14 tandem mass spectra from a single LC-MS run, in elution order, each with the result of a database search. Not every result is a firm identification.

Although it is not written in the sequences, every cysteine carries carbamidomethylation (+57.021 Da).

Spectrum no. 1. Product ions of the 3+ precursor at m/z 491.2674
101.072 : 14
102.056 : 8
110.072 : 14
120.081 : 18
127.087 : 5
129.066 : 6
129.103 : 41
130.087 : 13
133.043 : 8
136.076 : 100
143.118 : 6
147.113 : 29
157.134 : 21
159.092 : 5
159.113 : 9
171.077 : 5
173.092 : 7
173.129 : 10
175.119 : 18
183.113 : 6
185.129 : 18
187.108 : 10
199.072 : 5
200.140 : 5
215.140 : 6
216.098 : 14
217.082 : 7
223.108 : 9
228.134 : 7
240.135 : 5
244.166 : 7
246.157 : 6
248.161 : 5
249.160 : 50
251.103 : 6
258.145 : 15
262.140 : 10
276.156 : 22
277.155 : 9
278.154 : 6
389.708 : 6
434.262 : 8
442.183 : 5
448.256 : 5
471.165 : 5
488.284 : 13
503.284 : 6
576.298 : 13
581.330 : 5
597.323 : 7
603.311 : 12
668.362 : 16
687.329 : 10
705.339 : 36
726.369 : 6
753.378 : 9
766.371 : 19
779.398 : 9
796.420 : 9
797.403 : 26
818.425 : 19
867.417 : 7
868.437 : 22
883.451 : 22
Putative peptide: no reliable match

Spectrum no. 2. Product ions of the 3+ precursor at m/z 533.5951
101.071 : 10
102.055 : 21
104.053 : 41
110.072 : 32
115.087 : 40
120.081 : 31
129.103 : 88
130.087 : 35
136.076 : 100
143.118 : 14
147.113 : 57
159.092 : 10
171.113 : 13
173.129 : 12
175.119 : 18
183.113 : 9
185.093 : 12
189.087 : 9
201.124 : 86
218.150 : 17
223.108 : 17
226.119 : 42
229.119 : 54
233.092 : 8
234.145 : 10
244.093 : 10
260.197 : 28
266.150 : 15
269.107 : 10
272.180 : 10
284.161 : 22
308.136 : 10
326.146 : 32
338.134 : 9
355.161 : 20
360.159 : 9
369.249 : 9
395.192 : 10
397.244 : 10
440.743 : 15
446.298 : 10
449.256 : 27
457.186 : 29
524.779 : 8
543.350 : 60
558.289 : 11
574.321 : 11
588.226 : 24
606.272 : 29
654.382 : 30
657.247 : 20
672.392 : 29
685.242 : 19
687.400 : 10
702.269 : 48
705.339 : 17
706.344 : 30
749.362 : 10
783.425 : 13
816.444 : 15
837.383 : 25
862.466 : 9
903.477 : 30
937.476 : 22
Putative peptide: unassigned

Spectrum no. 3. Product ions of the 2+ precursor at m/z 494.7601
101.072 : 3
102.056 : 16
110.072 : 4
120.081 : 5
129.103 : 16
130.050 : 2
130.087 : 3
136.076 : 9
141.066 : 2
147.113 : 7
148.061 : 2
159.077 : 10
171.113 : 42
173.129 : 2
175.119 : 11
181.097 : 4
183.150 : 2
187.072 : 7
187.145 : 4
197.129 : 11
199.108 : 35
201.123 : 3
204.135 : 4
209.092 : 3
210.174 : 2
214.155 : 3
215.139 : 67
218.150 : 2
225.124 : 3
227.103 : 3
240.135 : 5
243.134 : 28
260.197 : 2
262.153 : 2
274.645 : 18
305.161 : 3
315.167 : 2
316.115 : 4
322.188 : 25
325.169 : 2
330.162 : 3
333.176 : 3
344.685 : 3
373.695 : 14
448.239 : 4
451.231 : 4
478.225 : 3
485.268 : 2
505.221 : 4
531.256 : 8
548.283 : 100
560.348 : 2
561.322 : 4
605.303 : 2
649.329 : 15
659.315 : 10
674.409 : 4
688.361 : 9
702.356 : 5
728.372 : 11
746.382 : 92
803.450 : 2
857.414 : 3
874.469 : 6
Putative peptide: LEPTPEFR
Chance of being right: 0.95
Error: +3.1 ppm
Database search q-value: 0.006
What each peak is: y1+ 175.119, y2+ 322.188, y3+ 451.231, y4+ 548.283, y4++ 274.645, y5+ 649.329, y5++ 325.169, y6+ 746.382, y6++ 373.695, b2+ 243.134, y2-NH3+ 305.161, y4-NH3+ 531.256, y6-H2O+ 728.372, y7-H2O+ 857.414, b2-H2O+ 225.124, a2+ 215.139, int. PT-CO 171.113, int. PT-H2O 181.097, int. PT 199.108, int. EP-H2O 209.092, int. EP 227.103, E immonium 102.056, F immonium 120.081

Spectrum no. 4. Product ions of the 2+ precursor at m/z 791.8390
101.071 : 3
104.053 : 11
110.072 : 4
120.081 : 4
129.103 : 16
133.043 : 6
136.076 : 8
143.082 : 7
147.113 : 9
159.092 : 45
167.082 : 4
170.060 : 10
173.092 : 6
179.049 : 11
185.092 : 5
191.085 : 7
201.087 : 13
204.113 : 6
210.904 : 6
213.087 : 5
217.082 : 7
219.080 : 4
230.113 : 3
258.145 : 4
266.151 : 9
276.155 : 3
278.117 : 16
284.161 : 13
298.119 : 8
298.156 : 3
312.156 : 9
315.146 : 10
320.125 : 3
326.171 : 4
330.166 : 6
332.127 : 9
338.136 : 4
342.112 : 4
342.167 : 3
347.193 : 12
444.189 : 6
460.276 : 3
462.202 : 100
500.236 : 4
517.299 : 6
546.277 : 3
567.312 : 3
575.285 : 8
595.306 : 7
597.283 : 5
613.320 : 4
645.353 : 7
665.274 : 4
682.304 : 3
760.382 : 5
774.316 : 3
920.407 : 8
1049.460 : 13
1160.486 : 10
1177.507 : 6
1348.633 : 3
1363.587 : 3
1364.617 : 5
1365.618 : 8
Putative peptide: SMWEECDQGIAEK
Chance of being right: 0.90
Error: +12.3 ppm
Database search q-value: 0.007
What each peak is: y1+ 147.113, y2+ 276.155, y3+ 347.193, y4+ 460.276, y5+ 517.299, y6+ 645.353, y7+ 760.382, y8+ 920.407, y9+ 1049.460, b2+ 219.080, y1-H2O+ 129.103, y2-H2O+ 258.145, y3-NH3+ 330.166, y10-H2O+ 1160.486, a2+ 191.085, Q immonium 101.071, M immonium 104.053, C(cam) immonium 133.043, W immonium 159.092

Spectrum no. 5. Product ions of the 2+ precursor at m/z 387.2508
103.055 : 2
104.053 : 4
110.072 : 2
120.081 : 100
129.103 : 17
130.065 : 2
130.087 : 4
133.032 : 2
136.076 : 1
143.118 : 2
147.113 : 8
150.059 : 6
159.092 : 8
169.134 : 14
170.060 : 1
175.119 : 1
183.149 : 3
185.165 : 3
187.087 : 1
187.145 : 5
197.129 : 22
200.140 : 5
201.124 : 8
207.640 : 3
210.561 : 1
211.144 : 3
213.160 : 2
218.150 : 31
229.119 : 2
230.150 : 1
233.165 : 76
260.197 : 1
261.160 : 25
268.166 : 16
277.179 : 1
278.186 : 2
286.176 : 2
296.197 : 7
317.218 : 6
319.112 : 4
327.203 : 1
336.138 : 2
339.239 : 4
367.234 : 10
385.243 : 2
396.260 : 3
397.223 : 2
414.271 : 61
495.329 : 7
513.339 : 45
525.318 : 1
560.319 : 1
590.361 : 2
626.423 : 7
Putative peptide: FLVVPAK
Chance of being right: 0.45
Competing matches: FLVPVAK (prob. 0.35)
The order of two neighbouring residues is in doubt.
What each peak is, assuming the first: y1+ 147.113, y2+ 218.150, y4+ 414.271, y4++ 207.640, y5+ 513.339, y6+ 626.423, b2+ 261.160, y1-H2O+ 129.103, y1-NH3+ 130.087, y2-H2O+ 200.140, y2-NH3+ 201.124, y4-H2O+ 396.260, a2+ 233.165, int. VP-CO 169.134, int. LV-CO 185.165, int. VP 197.129, int. LV 213.160, int. VPA 268.166, int. VVP 296.197, int. VVPA 367.234, F immonium 120.081

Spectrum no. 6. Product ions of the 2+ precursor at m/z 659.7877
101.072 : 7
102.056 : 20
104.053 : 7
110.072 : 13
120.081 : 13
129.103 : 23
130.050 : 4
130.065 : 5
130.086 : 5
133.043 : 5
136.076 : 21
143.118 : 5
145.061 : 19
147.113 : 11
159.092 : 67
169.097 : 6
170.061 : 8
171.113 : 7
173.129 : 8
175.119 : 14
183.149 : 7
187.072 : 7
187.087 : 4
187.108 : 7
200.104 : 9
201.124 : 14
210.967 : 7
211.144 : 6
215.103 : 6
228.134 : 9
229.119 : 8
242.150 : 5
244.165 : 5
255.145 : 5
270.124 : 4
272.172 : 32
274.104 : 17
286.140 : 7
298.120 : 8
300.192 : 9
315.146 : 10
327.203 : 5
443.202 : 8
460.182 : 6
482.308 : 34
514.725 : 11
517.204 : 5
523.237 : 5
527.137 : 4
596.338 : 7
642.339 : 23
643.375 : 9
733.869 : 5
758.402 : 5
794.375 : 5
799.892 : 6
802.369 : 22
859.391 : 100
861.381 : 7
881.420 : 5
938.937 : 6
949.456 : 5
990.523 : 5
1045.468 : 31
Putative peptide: no confident match

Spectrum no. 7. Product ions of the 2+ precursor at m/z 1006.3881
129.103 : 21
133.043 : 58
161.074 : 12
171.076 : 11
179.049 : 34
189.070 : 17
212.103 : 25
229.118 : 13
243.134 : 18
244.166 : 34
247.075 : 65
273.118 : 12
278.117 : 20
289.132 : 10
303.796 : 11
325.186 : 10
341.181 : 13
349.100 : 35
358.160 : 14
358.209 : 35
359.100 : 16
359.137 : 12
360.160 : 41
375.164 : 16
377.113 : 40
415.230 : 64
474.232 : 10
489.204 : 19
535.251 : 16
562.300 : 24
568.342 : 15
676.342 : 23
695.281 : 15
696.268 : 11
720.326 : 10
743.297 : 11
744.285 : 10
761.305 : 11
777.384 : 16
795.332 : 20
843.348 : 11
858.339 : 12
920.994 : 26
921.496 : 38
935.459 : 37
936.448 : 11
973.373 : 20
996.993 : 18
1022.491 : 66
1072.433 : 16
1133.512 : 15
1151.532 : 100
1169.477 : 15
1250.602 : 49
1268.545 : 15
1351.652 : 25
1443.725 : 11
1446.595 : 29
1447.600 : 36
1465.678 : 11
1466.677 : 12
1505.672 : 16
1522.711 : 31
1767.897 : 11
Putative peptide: not identified

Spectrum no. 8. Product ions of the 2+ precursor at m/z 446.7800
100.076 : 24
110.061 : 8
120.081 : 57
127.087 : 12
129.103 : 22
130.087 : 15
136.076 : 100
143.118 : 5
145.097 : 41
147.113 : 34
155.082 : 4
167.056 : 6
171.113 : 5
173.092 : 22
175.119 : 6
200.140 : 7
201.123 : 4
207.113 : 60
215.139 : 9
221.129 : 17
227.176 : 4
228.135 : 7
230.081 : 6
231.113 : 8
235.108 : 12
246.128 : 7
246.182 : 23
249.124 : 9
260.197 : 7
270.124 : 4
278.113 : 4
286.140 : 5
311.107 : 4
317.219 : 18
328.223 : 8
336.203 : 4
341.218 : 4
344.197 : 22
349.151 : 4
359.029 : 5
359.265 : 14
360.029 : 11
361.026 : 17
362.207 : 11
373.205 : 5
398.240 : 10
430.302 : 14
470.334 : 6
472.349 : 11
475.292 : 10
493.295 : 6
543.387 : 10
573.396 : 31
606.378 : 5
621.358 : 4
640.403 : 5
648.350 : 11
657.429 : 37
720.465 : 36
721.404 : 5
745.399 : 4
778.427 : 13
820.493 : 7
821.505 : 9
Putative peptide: ATFTLIVK
Chance of being right: 0.98
Error: +2.8 ppm
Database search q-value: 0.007
What each peak is: y1+ 147.113, y2+ 246.182, y3+ 359.265, y4+ 472.349, y5+ 573.396, y6+ 720.465, b2+ 173.092, y1-H2O+ 129.103, y1-NH3+ 130.087, b2-H2O+ 155.082, a2+ 145.097, int. TLI 328.223, int. FTL-H2O 344.197, int. FTL 362.207, int. FTLI 475.292, F immonium 120.081

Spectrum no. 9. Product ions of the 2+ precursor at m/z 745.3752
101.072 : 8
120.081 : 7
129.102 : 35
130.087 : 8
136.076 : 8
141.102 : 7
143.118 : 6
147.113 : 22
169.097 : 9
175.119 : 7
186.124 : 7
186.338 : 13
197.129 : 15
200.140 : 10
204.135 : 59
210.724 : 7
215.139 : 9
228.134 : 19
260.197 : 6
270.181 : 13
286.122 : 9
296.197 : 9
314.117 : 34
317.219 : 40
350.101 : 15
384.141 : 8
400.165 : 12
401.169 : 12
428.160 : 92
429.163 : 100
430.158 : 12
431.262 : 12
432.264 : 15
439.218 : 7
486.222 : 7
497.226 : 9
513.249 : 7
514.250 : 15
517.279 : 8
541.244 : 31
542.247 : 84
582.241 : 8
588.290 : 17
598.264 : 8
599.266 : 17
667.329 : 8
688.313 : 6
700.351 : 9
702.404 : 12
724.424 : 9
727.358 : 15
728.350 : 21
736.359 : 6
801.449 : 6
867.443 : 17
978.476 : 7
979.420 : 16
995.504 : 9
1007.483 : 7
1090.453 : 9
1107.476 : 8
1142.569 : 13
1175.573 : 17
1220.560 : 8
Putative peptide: VGILQDELDESGSK
Chance of being right: 0.90
Error: +3.4 ppm
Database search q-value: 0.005
What each peak is: y1+ 147.113, y9+ 979.420, y10+ 1107.476, y11+ 1220.560, y12++ 667.329, b3+ 270.181, y1-NH3+ 130.087, y10-NH3+ 1090.453, a2+ 129.102, p-H2O++ 736.359, Q immonium 101.072
Looks chimeric with: SDM(ox)FQTVDLYEK, 2+, precursor 746.34. Ions: b3+ 350.101, y3+ 439.218, y7+ 867.443, y8+ 995.504, y9+ 1142.569

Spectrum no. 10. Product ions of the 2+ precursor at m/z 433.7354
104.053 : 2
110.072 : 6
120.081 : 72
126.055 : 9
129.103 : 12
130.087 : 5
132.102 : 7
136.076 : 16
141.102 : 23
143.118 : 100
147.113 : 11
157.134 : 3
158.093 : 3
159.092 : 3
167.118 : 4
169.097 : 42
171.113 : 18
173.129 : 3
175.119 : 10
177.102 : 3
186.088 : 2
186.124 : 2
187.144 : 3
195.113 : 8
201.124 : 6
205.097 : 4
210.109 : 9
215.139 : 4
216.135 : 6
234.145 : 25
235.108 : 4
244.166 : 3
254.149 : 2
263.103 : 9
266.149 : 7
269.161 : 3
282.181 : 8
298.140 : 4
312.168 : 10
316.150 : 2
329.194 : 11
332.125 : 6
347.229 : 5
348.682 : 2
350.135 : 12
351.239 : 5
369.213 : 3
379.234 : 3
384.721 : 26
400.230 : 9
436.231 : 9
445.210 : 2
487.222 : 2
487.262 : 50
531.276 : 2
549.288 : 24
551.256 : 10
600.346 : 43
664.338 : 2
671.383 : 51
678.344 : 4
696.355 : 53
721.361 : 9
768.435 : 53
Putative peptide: GLFDSLSK
Chance of being right: 0.80
What each peak is: y1+ 147.113, y2+ 234.145, y3+ 347.229, y5+ 549.288, y6+ 696.355, y6++ 348.682, b2+ 171.113, y1-H2O+ 129.103, y1-NH3+ 130.087, y2-H2O+ 216.135, y5-H2O+ 531.276, y6-H2O+ 678.344, a2+ 143.118, int. DSL-H2O 298.140, int. DSL 316.150, int. FDS-H2O 332.125, int. FDS 350.135, F immonium 120.081

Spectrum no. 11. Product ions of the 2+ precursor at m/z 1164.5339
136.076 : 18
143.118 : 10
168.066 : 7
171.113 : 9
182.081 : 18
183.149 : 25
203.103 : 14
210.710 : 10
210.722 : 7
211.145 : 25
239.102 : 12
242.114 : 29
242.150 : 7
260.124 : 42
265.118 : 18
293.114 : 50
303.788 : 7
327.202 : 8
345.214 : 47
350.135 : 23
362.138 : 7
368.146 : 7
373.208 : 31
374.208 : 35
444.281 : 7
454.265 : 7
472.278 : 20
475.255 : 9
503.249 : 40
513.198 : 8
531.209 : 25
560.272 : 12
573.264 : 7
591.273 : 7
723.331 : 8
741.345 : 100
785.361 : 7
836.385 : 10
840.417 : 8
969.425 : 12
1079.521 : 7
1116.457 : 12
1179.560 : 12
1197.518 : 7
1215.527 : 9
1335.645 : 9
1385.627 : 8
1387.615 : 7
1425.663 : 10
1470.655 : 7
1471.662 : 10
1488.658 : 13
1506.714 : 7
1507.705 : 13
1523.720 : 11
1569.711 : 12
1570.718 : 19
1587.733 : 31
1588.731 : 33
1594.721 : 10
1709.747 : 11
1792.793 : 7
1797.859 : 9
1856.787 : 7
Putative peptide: unassigned

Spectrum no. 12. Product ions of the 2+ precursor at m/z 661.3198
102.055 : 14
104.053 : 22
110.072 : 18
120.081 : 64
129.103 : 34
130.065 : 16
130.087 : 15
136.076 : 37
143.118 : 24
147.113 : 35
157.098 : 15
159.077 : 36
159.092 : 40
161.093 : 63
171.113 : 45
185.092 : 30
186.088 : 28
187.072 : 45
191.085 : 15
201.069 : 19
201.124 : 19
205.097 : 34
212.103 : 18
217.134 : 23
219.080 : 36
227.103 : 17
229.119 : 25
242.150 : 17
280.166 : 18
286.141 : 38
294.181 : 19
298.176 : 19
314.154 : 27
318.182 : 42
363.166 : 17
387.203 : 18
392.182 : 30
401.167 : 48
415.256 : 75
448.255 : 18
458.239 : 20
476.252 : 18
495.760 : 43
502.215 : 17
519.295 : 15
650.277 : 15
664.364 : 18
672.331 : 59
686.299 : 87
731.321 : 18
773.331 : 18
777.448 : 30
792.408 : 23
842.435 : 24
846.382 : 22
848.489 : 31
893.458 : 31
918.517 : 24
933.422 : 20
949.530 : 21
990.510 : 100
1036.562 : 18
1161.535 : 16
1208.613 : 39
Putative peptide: no reliable match

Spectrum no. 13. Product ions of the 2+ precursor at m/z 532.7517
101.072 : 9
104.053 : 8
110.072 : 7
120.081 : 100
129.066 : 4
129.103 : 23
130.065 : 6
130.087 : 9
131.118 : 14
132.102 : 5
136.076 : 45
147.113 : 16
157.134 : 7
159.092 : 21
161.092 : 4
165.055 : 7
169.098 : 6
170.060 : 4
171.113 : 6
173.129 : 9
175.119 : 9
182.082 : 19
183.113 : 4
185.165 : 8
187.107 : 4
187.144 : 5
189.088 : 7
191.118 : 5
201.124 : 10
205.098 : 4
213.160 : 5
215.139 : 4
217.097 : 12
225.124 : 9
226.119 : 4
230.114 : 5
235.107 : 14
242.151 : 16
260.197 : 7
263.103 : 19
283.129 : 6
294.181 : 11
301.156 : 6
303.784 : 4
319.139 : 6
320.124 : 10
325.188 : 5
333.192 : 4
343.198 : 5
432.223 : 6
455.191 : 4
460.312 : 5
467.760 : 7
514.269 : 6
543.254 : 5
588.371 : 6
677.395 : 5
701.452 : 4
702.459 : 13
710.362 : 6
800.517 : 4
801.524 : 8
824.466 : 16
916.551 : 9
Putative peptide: unknown

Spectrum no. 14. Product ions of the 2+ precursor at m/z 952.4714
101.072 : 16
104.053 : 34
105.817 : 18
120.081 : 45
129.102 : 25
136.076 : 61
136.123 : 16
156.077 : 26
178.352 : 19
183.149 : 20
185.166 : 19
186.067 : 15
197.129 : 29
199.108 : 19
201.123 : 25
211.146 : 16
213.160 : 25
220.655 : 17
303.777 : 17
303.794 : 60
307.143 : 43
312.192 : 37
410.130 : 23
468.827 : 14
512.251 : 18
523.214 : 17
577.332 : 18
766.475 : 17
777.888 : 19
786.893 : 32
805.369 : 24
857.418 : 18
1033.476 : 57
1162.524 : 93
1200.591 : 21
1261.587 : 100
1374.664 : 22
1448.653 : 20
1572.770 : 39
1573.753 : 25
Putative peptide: no reliable match

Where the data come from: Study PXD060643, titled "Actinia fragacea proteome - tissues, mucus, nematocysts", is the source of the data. The biological material was derived from Actinia fragacea. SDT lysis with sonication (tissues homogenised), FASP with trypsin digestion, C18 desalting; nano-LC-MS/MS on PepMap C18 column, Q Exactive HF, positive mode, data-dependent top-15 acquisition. Sample conditions: extract: SDT buffer protein extract, trypsin digest. Cleaved with trypsin. Data were collected with HCD fragmentation on Q Exactive HF.